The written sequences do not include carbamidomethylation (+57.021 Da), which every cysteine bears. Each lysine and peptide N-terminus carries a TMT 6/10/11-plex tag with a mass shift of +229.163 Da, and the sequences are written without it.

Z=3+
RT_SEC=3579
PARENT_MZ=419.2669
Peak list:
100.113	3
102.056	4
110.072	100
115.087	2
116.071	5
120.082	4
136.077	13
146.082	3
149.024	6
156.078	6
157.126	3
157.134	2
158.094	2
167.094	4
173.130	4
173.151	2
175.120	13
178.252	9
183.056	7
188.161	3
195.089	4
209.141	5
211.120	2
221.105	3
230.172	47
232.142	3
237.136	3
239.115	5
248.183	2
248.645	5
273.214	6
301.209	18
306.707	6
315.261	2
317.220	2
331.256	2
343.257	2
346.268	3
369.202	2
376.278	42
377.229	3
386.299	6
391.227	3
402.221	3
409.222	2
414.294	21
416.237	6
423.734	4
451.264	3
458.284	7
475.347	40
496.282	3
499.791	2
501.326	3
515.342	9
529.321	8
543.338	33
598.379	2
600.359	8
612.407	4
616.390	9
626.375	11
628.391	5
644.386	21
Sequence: ALETHVK 99%
PTMs: only the fixed ones
Bonds covered: 6 of 6
Protein match: Hydrogenase large subunit domain protein (Dhaf_0996, B8FYG9)
Measured neutral mass: 1254.779 Da
Fragment assignments: 110.072 Imm-H, 230.172 cleaved tag, 376.278 y1, 475.347 y2, 543.338 b3, 644.386 b4, 414.294 b2, 301.209 b1, 626.375 b4-H2O, 616.390 a4, 515.342 a3, 273.214 a1, 306.707 y3²⁺, 386.299 a2, 209.141 internal HV-CO, 239.115 internal TH, 612.407 y3, 102.056 Imm-E, 221.105 internal TH-H2O, 391.227 b5²⁺, 237.136 internal HV, 211.120 internal TH-CO

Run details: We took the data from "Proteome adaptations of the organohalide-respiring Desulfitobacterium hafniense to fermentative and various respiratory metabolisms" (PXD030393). The material is from Desulfitobacterium hafniense DCB-2. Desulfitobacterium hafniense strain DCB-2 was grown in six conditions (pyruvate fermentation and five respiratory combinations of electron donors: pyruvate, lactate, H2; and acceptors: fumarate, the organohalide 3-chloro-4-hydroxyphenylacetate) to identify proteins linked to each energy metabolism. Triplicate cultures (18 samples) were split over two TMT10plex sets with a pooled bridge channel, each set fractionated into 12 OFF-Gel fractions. Sample details: strain: DCB-2; material: cells; extract: OFF-Gel peptide fraction; fraction: 10. Digestion: trypsin. How were the spectra acquired? On Orbitrap Fusion Lumos, using HCD.